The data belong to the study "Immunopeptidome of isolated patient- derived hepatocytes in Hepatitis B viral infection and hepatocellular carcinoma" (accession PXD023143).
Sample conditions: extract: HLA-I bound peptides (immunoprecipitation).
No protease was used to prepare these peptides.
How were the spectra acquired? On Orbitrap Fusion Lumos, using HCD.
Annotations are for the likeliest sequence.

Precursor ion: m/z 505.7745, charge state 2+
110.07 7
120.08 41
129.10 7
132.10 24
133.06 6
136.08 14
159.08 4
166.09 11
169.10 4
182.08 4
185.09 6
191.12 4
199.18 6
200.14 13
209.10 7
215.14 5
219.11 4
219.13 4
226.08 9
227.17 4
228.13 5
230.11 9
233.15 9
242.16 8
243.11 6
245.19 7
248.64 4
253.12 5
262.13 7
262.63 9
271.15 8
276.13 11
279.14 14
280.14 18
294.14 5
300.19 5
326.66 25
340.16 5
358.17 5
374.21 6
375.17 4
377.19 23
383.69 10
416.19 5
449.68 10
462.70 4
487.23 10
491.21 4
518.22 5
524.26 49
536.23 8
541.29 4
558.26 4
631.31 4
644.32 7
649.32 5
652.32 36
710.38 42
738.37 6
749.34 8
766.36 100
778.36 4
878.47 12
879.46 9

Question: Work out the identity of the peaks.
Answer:
766.36 b7+
524.26 b5+
120.08 Imm-F
652.32 b6+
326.66 b6++
132.10 y1+
377.19 b4+
280.14 b3+
200.14 internal-NI-CO
276.13 internal-FQ
383.69 b7++
487.23 internal-PFQN
262.63 b5++
749.34 b7-NH3+
110.07 Imm-H
209.10 b2+
245.19 y2+
262.13 b3-H2O+
243.11 internal-QN
738.37 a7+
228.13 internal-NI
375.17 b7-NH3++
169.10 internal-AP
227.17 y2-H2O+

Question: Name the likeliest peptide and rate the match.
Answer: HAAPFQNIL (0.99)

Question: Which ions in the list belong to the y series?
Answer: y1 and y2.

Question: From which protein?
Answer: Cytoplasmic FMR1-interacting protein 1 (CYFIP1, Q7L576), residues 1024 to 1032; number of other genes with the same peptide: 1.

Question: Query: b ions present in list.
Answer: b2, b3, b4, b5, b6 and b7.

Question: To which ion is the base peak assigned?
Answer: That's b7+ at m/z 766.36, in other words the first 7 residues (HAAPFQN), charge 1+.